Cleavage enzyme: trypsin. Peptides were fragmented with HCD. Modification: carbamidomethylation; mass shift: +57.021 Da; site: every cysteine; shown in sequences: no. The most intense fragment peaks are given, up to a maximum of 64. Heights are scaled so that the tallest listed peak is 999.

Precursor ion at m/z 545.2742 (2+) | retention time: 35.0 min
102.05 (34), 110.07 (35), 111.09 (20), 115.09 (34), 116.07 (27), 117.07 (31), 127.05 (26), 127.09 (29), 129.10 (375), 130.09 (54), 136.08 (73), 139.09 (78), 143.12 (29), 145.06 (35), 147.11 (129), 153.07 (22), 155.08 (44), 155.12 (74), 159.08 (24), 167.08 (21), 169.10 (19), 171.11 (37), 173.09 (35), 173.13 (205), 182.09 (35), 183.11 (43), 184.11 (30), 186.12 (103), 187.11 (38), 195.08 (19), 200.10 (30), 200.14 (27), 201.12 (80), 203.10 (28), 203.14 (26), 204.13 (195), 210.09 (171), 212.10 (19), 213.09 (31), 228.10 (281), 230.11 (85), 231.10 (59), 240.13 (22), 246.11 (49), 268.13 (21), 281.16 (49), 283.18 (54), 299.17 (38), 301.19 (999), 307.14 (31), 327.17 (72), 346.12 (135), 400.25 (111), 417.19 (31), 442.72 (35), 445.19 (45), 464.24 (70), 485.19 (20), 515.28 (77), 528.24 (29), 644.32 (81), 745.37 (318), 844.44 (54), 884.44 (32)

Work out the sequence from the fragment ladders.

In neutral form, the 2+ precursor at m/z 545.2742 has a mass of 1088.534 Da.

In the y series, reading runs from the C-terminus and begins at water plus a proton (19.018):
y1 147.11: +128.09 = K
y2 204.13: +57.02 = G
y3 301.19: +97.06 = P
y4 400.25: +99.06 = V
y5 515.28: +115.03 = D
y6 644.32: +129.04 = E
y7 745.37: +101.05 = T
y8 844.44: +99.07 = V
Delta mass, final y ion to intact peptide (MH+): 245.10 = a gap (could be M + N, in either order)

b ions read from the N-terminal end; the starting point is a proton (1.007):
b2 145.06: +144.05 = a gap (could be G + S, in either order)
b3 246.11: +101.05 = T

That gives [144.05 Da]TVTEDVPGK; these steps do not settle the rest.

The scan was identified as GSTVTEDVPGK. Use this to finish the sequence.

Gap 144.05 -> GS (144.053)
Calculated mass 1088.535 Da; observed 1088.534 Da.

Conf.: high
Explained peaks:
- 147.11: y1 +K
- 204.13: y2 +G
- 301.19: y3 +P
- 400.25: y4 +V
- 515.28: y5 +D
- 644.32: y6 +E
- 745.37: y7 +T
- 844.44: y8 +V
- 145.06: b2 +GS
- 246.11: b3 +T
- 129.10: y1-H2O
- 130.09: y1-NH3
- 186.12: y2-H2O
- 187.11: y2-NH3
- 283.18: y3-H2O
- 464.24: y9-H2O²⁺
- 127.05: b2-H2O
- 228.10: b3-H2O
- 327.17: b4-H2O
- 117.07: a2
- 127.09: internal PG-CO
- 155.08: internal PG
- 173.13: internal TV-CO
- 183.11: internal TV-H2O
- 201.12: internal TV
- 203.10: internal TE-CO
- 213.09: internal TE-H2O
- 231.10: internal TE
- 346.12: internal TED
- 445.19: internal VTED
- 102.05: imm E